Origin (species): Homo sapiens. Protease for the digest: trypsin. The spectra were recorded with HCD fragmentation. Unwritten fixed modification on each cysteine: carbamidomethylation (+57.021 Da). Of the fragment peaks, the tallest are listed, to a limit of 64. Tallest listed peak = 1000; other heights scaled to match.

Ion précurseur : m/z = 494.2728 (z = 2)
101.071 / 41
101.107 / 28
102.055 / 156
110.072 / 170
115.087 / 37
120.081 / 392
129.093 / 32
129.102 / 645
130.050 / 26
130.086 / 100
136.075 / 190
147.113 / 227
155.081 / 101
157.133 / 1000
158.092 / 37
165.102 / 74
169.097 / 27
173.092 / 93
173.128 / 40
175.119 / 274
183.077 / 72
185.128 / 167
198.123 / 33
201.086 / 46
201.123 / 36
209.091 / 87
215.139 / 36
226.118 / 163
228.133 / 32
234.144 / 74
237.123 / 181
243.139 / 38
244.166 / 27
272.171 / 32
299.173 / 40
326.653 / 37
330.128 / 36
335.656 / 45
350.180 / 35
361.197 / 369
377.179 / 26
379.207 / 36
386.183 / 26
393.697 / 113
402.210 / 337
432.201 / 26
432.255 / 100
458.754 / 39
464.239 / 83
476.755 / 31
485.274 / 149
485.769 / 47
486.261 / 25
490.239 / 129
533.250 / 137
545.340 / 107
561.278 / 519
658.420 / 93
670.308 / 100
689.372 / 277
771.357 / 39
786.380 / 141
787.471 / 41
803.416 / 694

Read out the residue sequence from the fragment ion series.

Neutral precursor mass: 986.531 Da, from m/z 494.2728 at charge 2+.

For the y series, read from the C-terminus and start from water plus a proton (19.018):
y1 175.119: +156.101 = R
y2 361.197: +186.078 = W
y3 490.239: +129.042 = E
y4 561.278: +71.039 = A
y5 689.372: +128.094 = K
y6 803.416: +114.044 = N
Last y -> MH+ (whole peptide): 184.12 = a gap that could be A + L/I

b series (read from the N-terminus; start 1.007, a proton):
b2 185.128: +184.121 = a gap that could be A + L/I
b3 299.173: +114.045 = N

The steps fix [184.121]NKAEWR, where a mass stands for residues that they leave open.

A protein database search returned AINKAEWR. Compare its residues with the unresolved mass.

Gap 184.121 -> AI (184.121)
The peptide's calculated mass is 986.530 Da.

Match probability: 99%
Fragment matches: y1 175.12, y2 361.20, y3 490.24, y4 561.28, y5 689.37, y6 803.42, y6^2 402.21, y7^2 458.75, b2 185.13, b3 299.17, y1-17 158.09, y6-17 786.38, y6-17^2 393.70, a2 157.13, internal-AE-28 173.09, internal-AE-18 183.08, internal-AE 201.09, internal-IN 228.13, imm K 101.11, imm E 102.06